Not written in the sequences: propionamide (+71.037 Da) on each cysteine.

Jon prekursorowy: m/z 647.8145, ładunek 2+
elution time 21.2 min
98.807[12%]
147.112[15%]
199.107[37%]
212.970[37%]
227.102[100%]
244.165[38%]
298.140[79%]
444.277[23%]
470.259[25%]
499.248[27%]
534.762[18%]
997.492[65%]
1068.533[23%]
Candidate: PEAPGSNTAPEPK (90%)
PTMs: none
Molecular formula: C55H87N15O21
Monoisotopic mass: 1293.6201 Da
Mass error: -4.4 ppm
Matched intensity: 85%
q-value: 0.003
Source protein: UBX domain-containing protein 6 (UBXN6, Q2KIJ6)
Protein's organism: Bos taurus
Cleavage: one end was not made by the enzyme
Order not fixed by the main ion series: P1-E2, P4-A9, P10-E11
Annotation:
147.112 y1+
199.107 a2+
227.102 b2+
244.165 y2+
298.140 b3+
470.259 y4+
499.248 y10++
534.762 y11++
997.492 y10+
1068.533 y11+

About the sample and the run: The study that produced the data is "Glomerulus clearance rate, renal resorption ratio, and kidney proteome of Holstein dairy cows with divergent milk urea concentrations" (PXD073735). Taxonomy: Bos taurus. Sample conditions: strain: German Holstein; material: kidney cortex and medulla; medium: total mixed ration, 15% crude protein. The protein sample was treated with trypsin for digestion. MS used: Q Exactive HF.